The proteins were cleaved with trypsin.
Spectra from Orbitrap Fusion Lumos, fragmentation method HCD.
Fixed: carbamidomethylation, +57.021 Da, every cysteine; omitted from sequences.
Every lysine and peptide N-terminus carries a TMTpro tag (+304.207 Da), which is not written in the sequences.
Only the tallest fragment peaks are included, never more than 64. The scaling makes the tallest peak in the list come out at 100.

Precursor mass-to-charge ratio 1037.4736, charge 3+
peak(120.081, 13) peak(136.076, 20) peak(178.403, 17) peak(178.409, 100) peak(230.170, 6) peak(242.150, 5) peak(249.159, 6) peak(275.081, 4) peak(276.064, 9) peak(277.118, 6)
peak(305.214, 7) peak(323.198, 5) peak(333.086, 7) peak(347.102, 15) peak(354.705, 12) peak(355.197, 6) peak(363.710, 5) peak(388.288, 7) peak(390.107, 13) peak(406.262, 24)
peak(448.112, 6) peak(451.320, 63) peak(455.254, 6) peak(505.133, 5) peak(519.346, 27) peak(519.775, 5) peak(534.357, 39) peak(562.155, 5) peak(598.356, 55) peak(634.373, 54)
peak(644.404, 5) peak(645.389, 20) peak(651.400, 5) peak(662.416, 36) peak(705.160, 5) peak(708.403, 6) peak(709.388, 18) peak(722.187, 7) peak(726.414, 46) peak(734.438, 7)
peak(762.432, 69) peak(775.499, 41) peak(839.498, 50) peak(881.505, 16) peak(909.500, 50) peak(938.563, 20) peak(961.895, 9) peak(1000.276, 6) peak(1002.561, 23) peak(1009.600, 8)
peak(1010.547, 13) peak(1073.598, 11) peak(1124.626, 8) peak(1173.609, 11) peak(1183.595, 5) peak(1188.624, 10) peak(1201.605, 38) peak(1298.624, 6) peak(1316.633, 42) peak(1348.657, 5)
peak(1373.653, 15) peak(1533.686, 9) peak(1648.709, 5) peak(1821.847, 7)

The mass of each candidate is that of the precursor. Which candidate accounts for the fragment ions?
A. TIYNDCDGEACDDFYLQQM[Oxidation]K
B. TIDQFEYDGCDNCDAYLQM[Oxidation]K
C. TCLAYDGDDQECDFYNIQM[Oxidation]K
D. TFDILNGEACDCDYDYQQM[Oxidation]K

B, sequence TIDQFEYDGCDNCDAYLQM[Oxidation]K.

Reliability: 99%
Assignments: imm F 120.081; imm Y 136.076; internal LQ 242.150; internal NC 275.081; internal CD 276.064; internal FE 277.118; cleaved tag 305.214; internal DGC 333.086; internal CDA 347.102; y3-17(2+) 355.197; y3(2+) 363.710; internal CDN 390.107; b1 406.262; internal DGCD 448.112; y1 451.320; internal DNCD 505.133; b2 519.346; y2-64 534.357; y2 598.356; b3 634.373; y3-64 662.416; y3-18 708.403; y3-17 709.388; y3 726.414; a4 734.438; b4 762.432; y4-64 775.499; y4 839.498; a5 881.505; b5 909.500; y5-64 938.563; y5 1002.561; y6-64 1009.600; y6 1073.598; y7-64 1124.626; a7 1173.609; b7-18 1183.595; y7 1188.624; b7 1201.605; b8-18 1298.624; b8 1316.633; y8 1348.657; b9 1373.653; b10 1533.686; b11 1648.709